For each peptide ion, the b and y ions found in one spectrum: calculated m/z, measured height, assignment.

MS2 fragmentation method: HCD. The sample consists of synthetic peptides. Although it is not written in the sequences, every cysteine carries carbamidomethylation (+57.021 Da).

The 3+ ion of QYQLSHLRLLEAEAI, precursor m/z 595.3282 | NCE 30
mz:132.102 int:100.0 y1
mz:203.139 int:57.1 y2
mz:292.129 int:11.7 b2
mz:420.188 int:7.8 b3
mz:570.320 int:11.7 b9^2+
mz:626.862 int:11.7 b10^2+
mz:691.383 int:36.4 b11^2+
mz:726.902 int:35.1 b12^2+
mz:791.423 int:88.3 b13^2+
mz:826.941 int:42.8 b14^2+

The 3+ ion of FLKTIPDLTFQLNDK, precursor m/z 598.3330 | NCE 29
mz:147.113 int:12.0 y1
mz:261.160 int:14.0 b2
mz:262.140 int:12.0 y2
mz:309.166 int:3.0 y5^2+
mz:376.183 int:28.0 y3
mz:382.701 int:17.0 y6^2+
mz:389.255 int:5.0 b3
mz:408.237 int:10.0 b7^2+
mz:433.224 int:9.0 y7^2+
mz:464.779 int:6.0 b8^2+
mz:489.267 int:51.0 y4
mz:489.766 int:2.0 y8^2+
mz:515.303 int:11.0 b9^2+
mz:588.837 int:4.0 b10^2+
mz:595.806 int:14.0 y10^2+
mz:603.386 int:37.0 b5
mz:617.325 int:57.0 y5
mz:652.866 int:2.0 b11^2+
mz:764.394 int:100.0 y6
mz:766.920 int:5.0 y13^2+
mz:815.466 int:63.0 b7
mz:823.462 int:2.0 y14^2+
mz:865.441 int:67.0 y7
mz:928.550 int:23.0 b8
mz:978.525 int:8.0 y8
mz:1029.598 int:10.0 b9
mz:1093.552 int:8.0 y9
mz:1190.605 int:5.0 y10

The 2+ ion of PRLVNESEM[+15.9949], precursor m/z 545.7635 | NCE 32
mz:166.053 int:100.0 y1
mz:254.161 int:10.0 b2
mz:290.682 int:2.0 b5^2+
mz:295.096 int:8.0 y2
mz:355.203 int:4.0 b6^2+
mz:367.245 int:4.0 b3
mz:382.128 int:5.0 y3
mz:398.719 int:3.0 b7^2+
mz:463.241 int:1.0 b8^2+
mz:466.314 int:18.0 b4
mz:511.170 int:1.0 y4
mz:580.357 int:22.0 b5
mz:625.213 int:1.0 y5
mz:709.399 int:38.0 b6
mz:796.431 int:28.0 b7
mz:925.474 int:62.0 b8
mz:993.467 int:1.0 y8

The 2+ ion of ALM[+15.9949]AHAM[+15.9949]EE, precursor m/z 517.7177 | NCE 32
mz:148.060 int:52.2 y1
mz:185.128 int:72.8 b2
mz:277.103 int:12.0 y2
mz:306.152 int:6.5 b6^2+
mz:332.164 int:21.7 b3
mz:352.139 int:4.3 y6^2+
mz:379.670 int:14.1 b7^2+
mz:403.201 int:3.3 b4
mz:424.138 int:8.7 y3
mz:425.657 int:3.3 y7^2+
mz:444.191 int:8.7 b8^2+
mz:482.199 int:15.2 y8^2+
mz:495.176 int:8.7 y4
mz:540.260 int:19.6 b5
mz:611.297 int:28.3 b6
mz:632.234 int:32.6 y5
mz:703.272 int:66.3 y6
mz:758.332 int:40.2 b7
mz:850.307 int:100.0 y7
mz:887.375 int:27.2 b8
mz:963.391 int:6.5 y8

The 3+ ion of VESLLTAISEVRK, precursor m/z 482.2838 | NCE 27
mz:229.118 int:32.0 b2
mz:303.214 int:2.0 y2
mz:309.682 int:3.0 y5^2+
mz:316.150 int:3.0 b3
mz:366.224 int:3.0 y6^2+
mz:401.743 int:3.0 y7^2+
mz:402.282 int:5.0 y3
mz:452.267 int:12.0 y8^2+
mz:508.809 int:23.0 y9^2+
mz:531.325 int:5.0 y4
mz:565.351 int:9.0 y10^2+
mz:608.867 int:100.0 y11^2+
mz:618.357 int:33.0 y5
mz:673.388 int:45.0 y12^2+
mz:714.403 int:1.0 b7
mz:731.441 int:18.0 y6
mz:802.478 int:17.0 y7
mz:903.526 int:24.0 y8
mz:1016.610 int:7.0 y9

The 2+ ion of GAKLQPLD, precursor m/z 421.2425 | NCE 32
mz:129.066 int:4.0 b2
mz:134.045 int:12.0 y1
mz:247.129 int:9.0 y2
mz:249.655 int:10.0 b5^2+
mz:257.161 int:6.0 b3
mz:298.182 int:6.0 b6^2+
mz:344.182 int:21.0 y3
mz:370.245 int:23.0 b4
mz:498.303 int:100.0 b5
mz:595.356 int:12.0 b6
mz:708.440 int:2.0 b7
mz:713.419 int:2.0 y6

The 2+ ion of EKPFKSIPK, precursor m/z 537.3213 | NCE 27
mz:147.113 int:7.4 y1
mz:244.166 int:33.7 y2
mz:258.145 int:5.3 b2
mz:357.250 int:1.1 y3
mz:408.753 int:42.1 y7^2+
mz:444.282 int:5.3 y4
mz:472.800 int:17.9 y8^2+
mz:572.377 int:3.2 y5
mz:719.445 int:4.2 y6
mz:816.498 int:100.0 y7
mz:830.477 int:7.4 b7
mz:927.530 int:2.1 b8

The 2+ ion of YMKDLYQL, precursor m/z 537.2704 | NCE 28
mz:132.102 int:57.0 y1
mz:260.160 int:26.0 y2
mz:295.111 int:18.0 b2
mz:326.162 int:2.0 b5^2+
mz:407.694 int:17.0 b6^2+
mz:423.224 int:7.0 y3
mz:471.723 int:22.0 b7^2+
mz:538.233 int:21.0 b4
mz:651.317 int:82.0 b5
mz:779.430 int:70.0 y6
mz:814.380 int:100.0 b6
mz:910.470 int:25.0 y7
mz:942.439 int:34.0 b7

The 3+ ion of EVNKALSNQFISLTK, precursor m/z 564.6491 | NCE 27
mz:147.113 int:18.0 y1
mz:229.118 int:13.0 b2
mz:248.160 int:24.0 y2
mz:281.184 int:2.0 y5^2+
mz:343.161 int:2.0 b3
mz:354.718 int:4.0 y6^2+
mz:361.245 int:10.0 y3
mz:418.747 int:2.0 y7^2+
mz:428.730 int:5.0 b8^2+
mz:448.277 int:81.0 y4
mz:471.256 int:2.0 b4
mz:475.769 int:2.0 y8^2+
mz:492.759 int:7.0 b9^2+
mz:519.285 int:2.0 y9^2+
mz:542.293 int:6.0 b5
mz:561.361 int:100.0 y5
mz:655.377 int:6.0 b6
mz:675.393 int:3.0 y12^2+
mz:708.429 int:84.0 y6
mz:732.414 int:23.0 y13^2+
mz:742.409 int:4.0 b7
mz:781.949 int:1.0 y14^2+
mz:836.488 int:16.0 y7
mz:856.452 int:4.0 b8
mz:950.531 int:3.0 y8
mz:984.511 int:5.0 b9
mz:1037.563 int:6.0 y9
mz:1150.647 int:2.0 y10
mz:1221.684 int:3.0 y11

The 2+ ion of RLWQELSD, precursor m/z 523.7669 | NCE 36
mz:134.045 int:20.0 y1
mz:221.077 int:35.0 y2
mz:270.192 int:8.0 b2
mz:292.669 int:4.0 b4^2+
mz:456.272 int:13.0 b3
mz:584.330 int:27.0 b4
mz:713.373 int:100.0 b5
mz:826.457 int:17.0 b6

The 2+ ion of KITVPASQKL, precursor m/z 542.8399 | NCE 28
mz:132.102 int:2.0 y1
mz:242.186 int:15.3 b2
mz:260.197 int:16.3 y2
mz:322.192 int:2.0 y6^2+
mz:343.234 int:5.1 b3
mz:388.255 int:3.1 y3
mz:442.302 int:35.7 b4
mz:475.287 int:5.1 y4
mz:539.355 int:1.0 b5
mz:546.325 int:3.1 y5
mz:610.392 int:5.1 b6
mz:643.377 int:100.0 y6
mz:697.424 int:5.1 b7
mz:742.446 int:11.2 y7
mz:825.483 int:21.4 b8
mz:843.493 int:64.3 y8
mz:953.578 int:2.0 b9
mz:956.578 int:21.4 y9

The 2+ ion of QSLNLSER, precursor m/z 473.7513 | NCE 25
mz:175.119 int:14.3 y1
mz:216.098 int:14.3 b2
mz:304.162 int:19.0 y2
mz:309.664 int:4.8 y5^2+
mz:329.182 int:4.8 b3
mz:366.206 int:7.1 y6^2+
mz:391.194 int:100.0 y3
mz:504.278 int:52.4 y4
mz:618.321 int:57.1 y5
mz:731.405 int:31.0 y6
mz:818.437 int:16.7 y7

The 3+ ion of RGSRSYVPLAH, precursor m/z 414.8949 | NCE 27
mz:156.077 int:91.0 y1
mz:219.129 int:1.0 y4^2+
mz:227.114 int:14.0 y2
mz:229.135 int:3.0 b4^2+
mz:272.651 int:1.0 b5^2+
mz:354.183 int:2.0 b6^2+
mz:403.717 int:15.0 b7^2+
mz:437.251 int:6.0 y4
mz:452.243 int:8.0 b8^2+
mz:508.785 int:49.0 b9^2+
mz:544.295 int:100.0 b5

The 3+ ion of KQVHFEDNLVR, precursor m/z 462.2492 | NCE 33
mz:175.119 int:71.0 y1
mz:247.148 int:21.0 b4^2+
mz:257.161 int:13.0 b2
mz:274.187 int:42.0 y2
mz:320.682 int:8.0 b5^2+
mz:356.229 int:12.0 b3
mz:385.203 int:10.0 b6^2+
mz:387.271 int:33.0 y3
mz:442.717 int:9.0 b7^2+
mz:446.730 int:6.0 y7^2+
mz:493.288 int:74.0 b4
mz:499.738 int:10.0 b8^2+
mz:501.314 int:85.0 y4
mz:515.259 int:79.0 y8^2+
mz:556.280 int:5.0 b9^2+
mz:564.793 int:12.0 y9^2+
mz:616.341 int:100.0 y5
mz:628.823 int:10.0 y10^2+
mz:640.357 int:4.0 b5
mz:745.384 int:83.0 y6
mz:884.426 int:2.0 b7
mz:892.452 int:65.0 y7
mz:998.469 int:3.0 b8
mz:1029.511 int:19.0 y8